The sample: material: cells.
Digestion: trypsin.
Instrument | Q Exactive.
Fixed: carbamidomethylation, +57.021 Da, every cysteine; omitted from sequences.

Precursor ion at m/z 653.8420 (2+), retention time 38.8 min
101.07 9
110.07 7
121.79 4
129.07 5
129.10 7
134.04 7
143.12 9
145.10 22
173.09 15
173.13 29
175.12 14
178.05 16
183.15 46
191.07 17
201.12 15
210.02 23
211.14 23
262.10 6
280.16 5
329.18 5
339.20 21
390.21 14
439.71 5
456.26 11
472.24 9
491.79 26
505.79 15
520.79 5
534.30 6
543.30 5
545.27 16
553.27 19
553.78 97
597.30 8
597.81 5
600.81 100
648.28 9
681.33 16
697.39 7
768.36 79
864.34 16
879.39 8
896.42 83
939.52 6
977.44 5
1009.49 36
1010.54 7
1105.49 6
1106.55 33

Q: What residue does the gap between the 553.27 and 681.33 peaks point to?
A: The spacing of 128.06 matches glutamine (Q), whose residue mass is 128.06.

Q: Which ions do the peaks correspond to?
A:
- 175.12: y1 +R
- 390.21: y4 +SGA
- 553.27: y5 +Y
- 681.33: y6 +Q
- 768.36: y7 +S
- 896.42: y8 +Q
- 1009.49: y9 +L
- 1106.55: y10 +P
- 553.78: y10++
- 597.30: y11++ +S
- 201.12: b2 +IS
- 879.39: y8-NH3
- 439.71: y8-H2O++
- 545.27: y10-NH3++
- 280.16: b3-H2O
- 173.13: a2
- 129.07: GA internal
- 183.15: PL-CO internal
- 211.14: PL internal
- 339.20: PLQ internal
- 101.07: Imm-Q

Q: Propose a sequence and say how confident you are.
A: ISPLQSQYSGAR - 99%